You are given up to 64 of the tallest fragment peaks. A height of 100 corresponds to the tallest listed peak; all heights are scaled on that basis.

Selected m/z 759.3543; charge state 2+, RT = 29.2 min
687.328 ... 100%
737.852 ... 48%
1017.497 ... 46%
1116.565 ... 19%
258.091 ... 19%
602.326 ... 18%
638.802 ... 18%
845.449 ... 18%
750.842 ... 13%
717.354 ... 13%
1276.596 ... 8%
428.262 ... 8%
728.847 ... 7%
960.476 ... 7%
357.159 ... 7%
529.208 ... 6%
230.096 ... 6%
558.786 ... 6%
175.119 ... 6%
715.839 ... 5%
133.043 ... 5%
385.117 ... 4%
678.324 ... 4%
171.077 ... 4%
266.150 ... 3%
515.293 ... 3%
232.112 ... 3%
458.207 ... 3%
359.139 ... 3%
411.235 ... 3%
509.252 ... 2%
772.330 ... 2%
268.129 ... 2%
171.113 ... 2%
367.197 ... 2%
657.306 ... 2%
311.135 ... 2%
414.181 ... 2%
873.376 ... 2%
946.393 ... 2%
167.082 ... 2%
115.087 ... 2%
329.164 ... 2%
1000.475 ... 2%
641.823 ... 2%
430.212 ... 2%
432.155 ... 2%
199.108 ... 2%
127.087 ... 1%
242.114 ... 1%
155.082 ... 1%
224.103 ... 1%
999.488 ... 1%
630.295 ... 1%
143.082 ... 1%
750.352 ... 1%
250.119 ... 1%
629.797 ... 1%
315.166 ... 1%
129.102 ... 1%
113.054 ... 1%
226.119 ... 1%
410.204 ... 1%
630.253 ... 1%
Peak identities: [(175.119, "y1 +R"), (428.262, "y4 +PGV"), (515.293, "y5 +S"), (602.326, "y6 +S"), (717.354, "y7 +D"), (845.449, "y8 +K"), (960.476, "y9 +D"), (1017.497, "y10 +G"), (509.252, "y10^2"), (1116.565, "y11 +V"), (558.786, "y11^2"), (1276.596, "y12 +C[Carbamidomethyl]"), (638.802, "y12^2"), (687.328, "y13^2 +P"), (242.114, "b2 +[Carbamyl]-TP"), (411.235, "y4-NH3"), (999.488, "y10-H2O"), (1000.475, "y10-NH3"), (629.797, "y12-H2O^2"), (630.295, "y12-NH3^2"), (678.324, "y13-H2O^2"), (224.103, "b2-H2O"), (750.352, "prec-H2O^2"), (750.842, "prec-NH3^2"), (127.087, "int(PG-CO)"), (155.082, "int(PG)"), (230.096, "int(PC[Carbamidomethyl]-CO)"), (258.091, "int(PC[Carbamidomethyl])"), (357.159, "int(PC[Carbamidomethyl]V)"), (414.181, "int(PC[Carbamidomethyl]VG)"), (432.155, "int(C[Carbamidomethyl]VGD)"), (529.208, "int(PC[Carbamidomethyl]VGD)"), (657.306, "int(PC[Carbamidomethyl]VGDK)"), (133.043, "Imm-C(cam)")]
Potential peptides:
  [Carbamyl]-TPC[Carbamidomethyl]VGDKDSSPGVR: highly likely
Modified residues: carbamylation on the N-terminus and carbamidomethylation on C3
Molecular formula: C60H100N20O24S
Calculated monoisotopic mass: 1516.6940 Da
Error: +0.0 ppm
Matched intensity: 76%
Backbone bonds with an ion: 11 of 13
Taxon: Homo sapiens
Neutral mass: 1516.694 Da

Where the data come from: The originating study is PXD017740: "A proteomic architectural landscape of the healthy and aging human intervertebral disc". Sample species: Homo sapiens. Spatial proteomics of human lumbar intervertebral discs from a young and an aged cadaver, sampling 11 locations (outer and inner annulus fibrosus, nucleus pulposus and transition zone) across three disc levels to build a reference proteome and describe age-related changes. The sample: material: intervertebral disc; extract: 4M guanidine hydrochloride extract, tryptic peptides; fraction: high pH reversed-phase fraction 2. Enzyme used for proteolysis: trypsin. The fragmentation method was HCD, and the measurements were made on Orbitrap Fusion Lumos.